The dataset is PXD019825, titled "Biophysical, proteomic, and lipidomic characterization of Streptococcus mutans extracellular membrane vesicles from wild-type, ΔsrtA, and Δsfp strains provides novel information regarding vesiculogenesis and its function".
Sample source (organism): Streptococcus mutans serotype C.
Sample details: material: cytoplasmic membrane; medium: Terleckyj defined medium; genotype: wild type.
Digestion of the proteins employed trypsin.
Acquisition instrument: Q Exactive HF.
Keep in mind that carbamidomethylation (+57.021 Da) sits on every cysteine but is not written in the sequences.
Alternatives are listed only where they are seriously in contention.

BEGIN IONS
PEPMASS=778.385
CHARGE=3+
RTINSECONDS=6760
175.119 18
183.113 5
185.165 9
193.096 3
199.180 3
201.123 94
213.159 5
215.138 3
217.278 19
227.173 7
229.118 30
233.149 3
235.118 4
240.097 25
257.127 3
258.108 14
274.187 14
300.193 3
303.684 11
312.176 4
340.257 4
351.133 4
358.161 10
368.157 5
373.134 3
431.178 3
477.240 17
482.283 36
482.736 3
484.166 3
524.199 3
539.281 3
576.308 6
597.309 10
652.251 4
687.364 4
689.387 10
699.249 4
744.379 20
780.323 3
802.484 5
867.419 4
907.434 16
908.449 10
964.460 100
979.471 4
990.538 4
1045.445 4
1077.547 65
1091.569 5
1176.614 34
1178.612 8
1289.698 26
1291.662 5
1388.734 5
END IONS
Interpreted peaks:
y1	175.119
internal VL-28	185.165
a2	201.123
internal VL	213.159
b2	229.118
internal EQ-18	240.097
internal QQ	257.127
internal EQ	258.108
internal SVL	300.193
y2	312.176
b3	358.161
internal QED	373.134
internal EDSV	431.178
y4	482.283
y8^2	482.736
y9^2	539.281
y5	597.309
y6	744.379
y7	907.434
y8	964.460
y9	1077.547
y10	1176.614
y11	1289.698
Ranked matches:
* DIEQQEDSVLVLGYFDGLHR (confidence 99%)
Modifications: none | Formula: C103H157N27O35 | Calculated monoisotopic mass: 2332.1335 Da | Share of listed intensity explained: 74% | Bonds covered: 12 of 19 | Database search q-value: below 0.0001 | Protein: Riboflavin biosynthesis protein (IGS65_002560, A0AAX1K3T6) | Organism: Streptococcus mutans | Measured neutral mass: 2332.133 Da | Residues the ladder does not order: D1-I2, Q4-V9, G17-L18